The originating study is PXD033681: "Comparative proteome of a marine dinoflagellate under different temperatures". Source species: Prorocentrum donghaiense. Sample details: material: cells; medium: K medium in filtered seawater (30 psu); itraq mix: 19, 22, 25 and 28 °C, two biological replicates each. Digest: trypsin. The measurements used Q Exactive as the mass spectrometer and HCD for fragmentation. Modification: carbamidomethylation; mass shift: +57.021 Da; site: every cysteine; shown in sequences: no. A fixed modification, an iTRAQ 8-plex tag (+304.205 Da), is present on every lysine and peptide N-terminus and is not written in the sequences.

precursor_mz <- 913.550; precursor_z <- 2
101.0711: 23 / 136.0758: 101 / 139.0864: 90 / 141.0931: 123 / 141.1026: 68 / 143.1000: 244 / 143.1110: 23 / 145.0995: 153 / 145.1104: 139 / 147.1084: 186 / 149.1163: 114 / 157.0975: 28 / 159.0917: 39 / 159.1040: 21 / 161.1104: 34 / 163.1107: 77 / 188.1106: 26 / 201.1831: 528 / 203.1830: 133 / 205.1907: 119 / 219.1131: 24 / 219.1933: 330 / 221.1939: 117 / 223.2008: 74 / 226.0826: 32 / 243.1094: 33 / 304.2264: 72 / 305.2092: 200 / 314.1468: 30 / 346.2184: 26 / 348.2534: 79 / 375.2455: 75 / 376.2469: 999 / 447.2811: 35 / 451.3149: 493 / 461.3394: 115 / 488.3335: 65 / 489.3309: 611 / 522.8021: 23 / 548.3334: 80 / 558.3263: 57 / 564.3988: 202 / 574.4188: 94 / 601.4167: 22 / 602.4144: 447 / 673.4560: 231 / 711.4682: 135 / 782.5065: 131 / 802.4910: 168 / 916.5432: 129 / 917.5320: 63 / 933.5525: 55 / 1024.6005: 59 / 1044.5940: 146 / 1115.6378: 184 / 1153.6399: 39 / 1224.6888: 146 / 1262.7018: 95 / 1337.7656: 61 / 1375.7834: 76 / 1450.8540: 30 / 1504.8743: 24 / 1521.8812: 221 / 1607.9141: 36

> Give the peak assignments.
451.3149: y1 +K, 564.3988: y2 +L, 711.4682: y3 +F, 782.5065: y4 +A, 1024.6005: y6 +NQ, 1153.6399: y7 +E, 1224.6888: y8 +A, 1337.7656: y9 +L, 1450.8540: y10 +L, 376.2469: b1 +A, 489.3309: b2 +L, 602.4144: b3 +L, 673.4560: b4 +A, 802.4910: b5 +E, 916.5432: b6 +N, 1044.5940: b7 +Q, 1115.6378: b8 +A, 1262.7018: b9 +F, 1375.7834: b10 +L, 348.2534: a1, 461.3394: a2, 574.4188: a3, 219.1131: int(AF), 243.1094: int(NQ), 314.1468: int(NQA), 101.0711: imm Q, 305.2092: whole tag

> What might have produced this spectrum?
ALLAENQAFLK
Confidence in the match: confident, 99%

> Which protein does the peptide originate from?
Uncharacterized protein (PCOR1329_LOCUS60932, A0ABN9VT98, Prorocentrum cordatum), residues 370 to 380.

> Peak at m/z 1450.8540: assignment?
m/z 1450.8540 is labelled y10, which refers to the last 10 residues (LLAENQAFLK), charge 1+.

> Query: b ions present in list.
b1, b2, b3, b4, b5, b6, b7, b8, b9 and b10.

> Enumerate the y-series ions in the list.
y1, y2, y3, y4, y6, y7, y8, y9 and y10.